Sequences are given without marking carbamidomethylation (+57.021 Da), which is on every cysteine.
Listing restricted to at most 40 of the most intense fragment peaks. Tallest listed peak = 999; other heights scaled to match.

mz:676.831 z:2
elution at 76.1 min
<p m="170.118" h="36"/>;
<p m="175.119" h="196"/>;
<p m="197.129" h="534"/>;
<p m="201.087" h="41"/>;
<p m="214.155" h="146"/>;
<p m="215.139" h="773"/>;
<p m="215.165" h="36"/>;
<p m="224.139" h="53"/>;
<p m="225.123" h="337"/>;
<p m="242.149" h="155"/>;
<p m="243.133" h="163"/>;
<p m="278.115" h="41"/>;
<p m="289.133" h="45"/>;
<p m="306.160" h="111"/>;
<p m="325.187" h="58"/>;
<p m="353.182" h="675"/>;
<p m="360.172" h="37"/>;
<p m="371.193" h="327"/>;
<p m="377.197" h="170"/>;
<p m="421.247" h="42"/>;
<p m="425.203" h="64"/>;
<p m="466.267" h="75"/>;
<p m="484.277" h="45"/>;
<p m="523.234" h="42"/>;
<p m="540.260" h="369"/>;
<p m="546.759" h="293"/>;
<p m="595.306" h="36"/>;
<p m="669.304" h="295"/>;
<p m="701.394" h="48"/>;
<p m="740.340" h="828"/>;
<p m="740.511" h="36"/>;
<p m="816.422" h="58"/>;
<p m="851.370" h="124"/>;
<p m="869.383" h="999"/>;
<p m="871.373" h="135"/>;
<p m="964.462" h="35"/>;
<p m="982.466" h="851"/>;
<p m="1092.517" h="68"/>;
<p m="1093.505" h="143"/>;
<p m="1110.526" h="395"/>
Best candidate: EIQLEAEYAMR (near certain)
Theoretical neutral mass: 1351.6442 Da
Bond coverage: 9 of 10
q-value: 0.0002
Neutral mass: 1351.647 Da
Stretches of unproven order: E1-I2
Annotation: 175.119: y1, 306.160: y2, 377.197: y3, 540.260: y4, 669.304: y5, 740.340: y6, 869.383: y7, 982.466: y8, 1110.526: y9, 243.133: b2, 371.193: b3, 484.277: b4, 289.133: y2-NH3, 360.172: y3-NH3, 523.234: y4-NH3, 851.370: y7-H2O, 964.462: y8-H2O, 1092.517: y9-H2O, 1093.505: y9-NH3, 546.759: y9-H2O^2+, 225.123: b2-H2O, 353.182: b3-H2O, 466.267: b4-H2O, 595.306: b5-H2O, 215.139: a2, 201.087: int. EA, 214.155: int. IQ-CO, 242.149: int. IQ

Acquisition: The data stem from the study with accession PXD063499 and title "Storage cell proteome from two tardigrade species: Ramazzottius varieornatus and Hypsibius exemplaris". Species in the dataset: Ramazzottius varieornatus and Hypsibius exemplaris. Conditions of this sample: material: storage cells; treatment: starved 48 h. The proteins had been digested by trypsin. Fragmentation: HCD; instrument: Orbitrap Exploris 480.